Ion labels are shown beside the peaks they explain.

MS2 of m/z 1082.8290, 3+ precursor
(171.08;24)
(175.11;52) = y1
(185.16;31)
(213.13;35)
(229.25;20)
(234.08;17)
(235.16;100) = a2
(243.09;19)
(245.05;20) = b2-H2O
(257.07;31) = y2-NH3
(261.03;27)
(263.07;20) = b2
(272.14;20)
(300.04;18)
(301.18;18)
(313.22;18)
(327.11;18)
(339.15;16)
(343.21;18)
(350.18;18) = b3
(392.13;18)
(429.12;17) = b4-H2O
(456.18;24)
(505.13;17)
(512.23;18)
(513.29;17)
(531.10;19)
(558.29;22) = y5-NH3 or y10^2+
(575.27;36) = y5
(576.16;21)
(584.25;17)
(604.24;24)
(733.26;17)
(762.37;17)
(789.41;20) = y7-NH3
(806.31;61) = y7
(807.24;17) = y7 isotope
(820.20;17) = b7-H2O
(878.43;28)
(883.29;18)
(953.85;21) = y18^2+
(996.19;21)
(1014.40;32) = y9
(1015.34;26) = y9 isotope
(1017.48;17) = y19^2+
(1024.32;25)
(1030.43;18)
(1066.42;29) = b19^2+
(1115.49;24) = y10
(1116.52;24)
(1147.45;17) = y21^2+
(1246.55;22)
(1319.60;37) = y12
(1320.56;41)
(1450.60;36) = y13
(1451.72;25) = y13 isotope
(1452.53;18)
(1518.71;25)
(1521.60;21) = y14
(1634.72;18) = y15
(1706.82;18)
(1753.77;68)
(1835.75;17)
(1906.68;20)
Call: YVSPDEFDEMKAEALAMGFTHAAC[+57.0215]GPFVR, probability 90%
Mods: carbamidomethylation on C24
Chemical formula: C144H212N36O44S3
Share of listed intensity explained: 46%
Bond coverage: 14 of 28
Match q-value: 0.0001
Protein match: Lipoyl synthase (lipA, P60718)
Taxon: Escherichia coli
Residues the ladder does not order: Y1-V2, P4-D8, E9-M10, A12-A14, G18-F19, H21-A22, A23-C24, G25-V28

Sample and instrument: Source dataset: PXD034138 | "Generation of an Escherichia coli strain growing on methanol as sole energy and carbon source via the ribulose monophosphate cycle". Organism: Escherichia coli. Sample details: material: cells. Protein digestion was performed with trypsin. Which instrument? Orbitrap Fusion Lumos. MS2 resolution: low (0.5 m/z tolerance).